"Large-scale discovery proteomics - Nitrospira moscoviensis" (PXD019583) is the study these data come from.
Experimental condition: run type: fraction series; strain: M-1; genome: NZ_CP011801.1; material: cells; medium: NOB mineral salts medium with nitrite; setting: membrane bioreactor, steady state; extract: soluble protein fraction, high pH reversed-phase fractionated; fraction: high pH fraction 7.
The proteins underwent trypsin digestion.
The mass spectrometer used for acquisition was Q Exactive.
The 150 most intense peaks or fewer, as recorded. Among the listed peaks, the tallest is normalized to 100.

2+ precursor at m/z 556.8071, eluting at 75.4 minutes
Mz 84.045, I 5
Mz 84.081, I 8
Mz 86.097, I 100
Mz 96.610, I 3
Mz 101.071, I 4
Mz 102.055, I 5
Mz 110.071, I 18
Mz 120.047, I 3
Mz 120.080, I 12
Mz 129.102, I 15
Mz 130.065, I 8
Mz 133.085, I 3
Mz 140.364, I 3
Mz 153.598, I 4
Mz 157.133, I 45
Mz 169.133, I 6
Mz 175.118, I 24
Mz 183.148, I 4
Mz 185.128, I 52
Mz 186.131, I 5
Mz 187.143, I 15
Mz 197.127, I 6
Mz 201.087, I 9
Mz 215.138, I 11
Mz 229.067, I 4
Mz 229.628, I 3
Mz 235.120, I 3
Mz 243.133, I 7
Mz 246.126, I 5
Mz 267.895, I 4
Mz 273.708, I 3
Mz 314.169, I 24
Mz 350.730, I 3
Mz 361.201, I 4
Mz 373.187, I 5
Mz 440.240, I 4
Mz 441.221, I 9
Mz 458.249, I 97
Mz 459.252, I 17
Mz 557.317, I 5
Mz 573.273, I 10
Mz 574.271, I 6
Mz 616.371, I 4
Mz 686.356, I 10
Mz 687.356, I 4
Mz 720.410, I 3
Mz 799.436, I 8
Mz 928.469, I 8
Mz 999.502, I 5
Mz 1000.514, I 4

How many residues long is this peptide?
Its length is 9 residues.

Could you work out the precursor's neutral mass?
Mass (neutral) 1111.600 Da, computed as (m/z − 1.00728) × 2.

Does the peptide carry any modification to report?
No, nothing to report.

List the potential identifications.
LAELLDPWR
How sure: 99%

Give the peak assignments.
  175.118 y1
  361.201 y2
  458.249 y3
  573.273 y4
  686.356 y5
  799.436 y6
  928.469 y7
  185.128 b2
  314.169 b3
  440.240 y3-H2O
  441.221 y3-NH3
  157.133 a2
  201.087 internal AE
  215.138 internal EL-CO
  243.133 internal EL
  84.045 imm E-H2O
  86.097 imm L/I
  102.055 imm E
  186.131 b2 isotope
  459.252 y3 isotope
  574.271 y4 isotope
  687.356 y5 isotope